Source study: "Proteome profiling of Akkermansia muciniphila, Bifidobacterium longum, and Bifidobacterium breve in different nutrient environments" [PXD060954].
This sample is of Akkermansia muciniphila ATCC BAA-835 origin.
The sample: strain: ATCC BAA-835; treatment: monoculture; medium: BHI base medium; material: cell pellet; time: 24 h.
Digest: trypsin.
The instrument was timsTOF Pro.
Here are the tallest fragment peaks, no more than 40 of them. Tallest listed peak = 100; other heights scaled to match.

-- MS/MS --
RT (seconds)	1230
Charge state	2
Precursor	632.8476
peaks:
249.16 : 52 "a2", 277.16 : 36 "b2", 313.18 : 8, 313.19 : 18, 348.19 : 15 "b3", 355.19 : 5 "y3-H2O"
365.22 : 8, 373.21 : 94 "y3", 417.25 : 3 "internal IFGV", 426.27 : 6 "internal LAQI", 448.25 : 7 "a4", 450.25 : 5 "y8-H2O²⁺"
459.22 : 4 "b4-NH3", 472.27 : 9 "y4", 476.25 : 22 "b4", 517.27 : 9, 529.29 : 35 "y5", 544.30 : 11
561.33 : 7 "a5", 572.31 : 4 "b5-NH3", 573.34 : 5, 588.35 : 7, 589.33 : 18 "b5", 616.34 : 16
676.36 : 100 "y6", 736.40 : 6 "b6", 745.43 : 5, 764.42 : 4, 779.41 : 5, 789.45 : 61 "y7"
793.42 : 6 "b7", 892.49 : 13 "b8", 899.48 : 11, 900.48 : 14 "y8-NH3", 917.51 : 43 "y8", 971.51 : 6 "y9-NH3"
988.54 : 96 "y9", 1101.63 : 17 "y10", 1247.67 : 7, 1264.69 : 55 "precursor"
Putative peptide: YLAQIFGVPEK (99%)
Modifications: none; Intensity explained: 87%; Source protein: Carbamoyl phosphate synthase large chain (carB, B2UPH5); Protein's organism: Akkermansia muciniphila; Neutral mass: 1263.681 Da